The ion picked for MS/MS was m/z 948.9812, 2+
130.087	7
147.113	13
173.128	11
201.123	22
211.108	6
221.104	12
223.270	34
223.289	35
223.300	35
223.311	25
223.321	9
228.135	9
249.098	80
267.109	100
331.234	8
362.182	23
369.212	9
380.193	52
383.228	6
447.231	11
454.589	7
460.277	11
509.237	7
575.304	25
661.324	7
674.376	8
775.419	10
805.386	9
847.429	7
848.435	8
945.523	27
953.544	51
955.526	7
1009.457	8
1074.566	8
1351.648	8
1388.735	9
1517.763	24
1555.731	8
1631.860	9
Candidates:
  EHIESNLEGLTVDEALK (99%)
Elemental formula: C81H133N21O31
Monoisotopic mass: 1895.9476 Da
Precursor error: +0.1 ppm
Intensity explained: 61%
Protein: Lipoxygenase (KK1_007007, A0A151U4T4)
Organism: Cajanus cajan
Observed mass: 1895.948 Da
Residues the ladder does not order: E1-H2, S5-L7, A15-L16
Identified fragments: y1-NH3+ = 130.087, y1+ = 147.113, internal-TV-CO = 173.128, internal-TV = 201.123, internal-NL = 228.135, b2-H2O+ = 249.098, b2+ = 267.109, y3+ = 331.234, b3-H2O+ = 362.182, b3+ = 380.193, y4+ = 460.277, b4+ = 509.237, y5+ = 575.304, y6+ = 674.376, y7+ = 775.419, b7-H2O+ = 805.386, y9+ = 945.523, b9+ = 1009.457, y10+ = 1074.566, y13+ = 1388.735, y14+ = 1517.763

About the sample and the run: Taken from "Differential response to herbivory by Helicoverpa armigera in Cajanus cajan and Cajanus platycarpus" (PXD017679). The material is from Cajanus cajan. Experimental condition: material: leaf. Digestion protease: trypsin. Mass spectrometer used: Q Exactive HF.